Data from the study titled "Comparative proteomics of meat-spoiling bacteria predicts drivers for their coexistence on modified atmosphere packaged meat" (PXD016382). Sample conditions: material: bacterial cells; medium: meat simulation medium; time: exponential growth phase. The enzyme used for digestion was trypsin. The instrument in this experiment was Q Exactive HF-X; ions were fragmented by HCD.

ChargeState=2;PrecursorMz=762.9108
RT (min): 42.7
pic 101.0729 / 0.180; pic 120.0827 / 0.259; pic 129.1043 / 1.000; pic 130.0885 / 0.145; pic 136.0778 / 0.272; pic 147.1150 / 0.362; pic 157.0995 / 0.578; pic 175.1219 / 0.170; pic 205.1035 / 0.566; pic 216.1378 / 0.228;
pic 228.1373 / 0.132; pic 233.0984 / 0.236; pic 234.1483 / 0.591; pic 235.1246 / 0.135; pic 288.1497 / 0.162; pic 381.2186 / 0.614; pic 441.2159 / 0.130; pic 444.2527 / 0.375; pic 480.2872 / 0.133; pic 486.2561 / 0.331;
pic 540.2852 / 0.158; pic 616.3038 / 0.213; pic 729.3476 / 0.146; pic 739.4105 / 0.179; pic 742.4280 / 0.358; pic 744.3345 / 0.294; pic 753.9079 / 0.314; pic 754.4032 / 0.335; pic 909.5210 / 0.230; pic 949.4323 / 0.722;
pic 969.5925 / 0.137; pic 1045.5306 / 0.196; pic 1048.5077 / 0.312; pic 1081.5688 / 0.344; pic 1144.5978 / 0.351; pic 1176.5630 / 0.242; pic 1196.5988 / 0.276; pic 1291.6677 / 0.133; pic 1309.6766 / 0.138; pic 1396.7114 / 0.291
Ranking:
#1 KSIDGDGLSTAVFSK - near certain, 99%
Modifications: none
Elemental formula: C66H109N17O24
Residues the ladder does not order: G5-D6, G7-L8, S9-A11
Ions assigned: y(1) 147.1150, y(2) 234.1483, y(3) 381.2186, y(4) 480.2872, y(7) 739.4105, y(9) 909.5210, y(11) 1081.5688, y(12) 1196.5988, y(13) 1309.6766, y(14) 1396.7114, b(2) 216.1378, b(4) 444.2527, b(6) 616.3038, b(11) 1045.5306, b(12) 1144.5978, b(13) 1291.6677, y(1)-H2O 129.1043, y(1)-NH3 130.0885, prec-H2O++ 753.9079, prec-NH3++ 754.4032, F immonium 120.0827